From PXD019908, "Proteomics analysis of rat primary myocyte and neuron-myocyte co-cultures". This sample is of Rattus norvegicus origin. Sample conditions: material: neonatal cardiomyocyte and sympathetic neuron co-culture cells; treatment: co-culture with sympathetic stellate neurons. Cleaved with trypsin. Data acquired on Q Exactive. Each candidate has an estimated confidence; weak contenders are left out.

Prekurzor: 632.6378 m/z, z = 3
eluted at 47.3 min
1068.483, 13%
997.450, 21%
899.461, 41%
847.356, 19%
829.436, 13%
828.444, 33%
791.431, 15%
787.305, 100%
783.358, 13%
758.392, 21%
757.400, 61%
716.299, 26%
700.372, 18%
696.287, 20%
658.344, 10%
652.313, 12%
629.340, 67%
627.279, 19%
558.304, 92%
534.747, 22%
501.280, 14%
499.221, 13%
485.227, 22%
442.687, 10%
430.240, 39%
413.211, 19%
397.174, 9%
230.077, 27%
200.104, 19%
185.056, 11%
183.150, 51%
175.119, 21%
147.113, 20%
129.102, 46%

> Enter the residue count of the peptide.
Peptide length = 19 residues.

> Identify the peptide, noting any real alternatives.
RPEDEC(cam)PIAAGAAGAPASR, near certain

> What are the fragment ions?
y1+ (175.119), int AAG (200.104), y4-NH3+ (413.211), y4+ (430.240), b7++ (442.687), b8++ (499.221), y5+ (501.280), b9++ (534.747), y6+ (558.304), b5+ (627.279), y7+ (629.340), y8+ (700.372), y9+ (757.400), b6+ (787.305), y10+ (828.444), y11+ (899.461), b8+ (997.450), b9+ (1068.483)

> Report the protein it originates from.
PRKC apoptosis WT1 regulator protein (Pawr, Q62627), residues 98 to 116.

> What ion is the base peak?
m/z 787.305 corresponds to b6+, i.e. the first 6 residues (RPEDEC), charge 1+.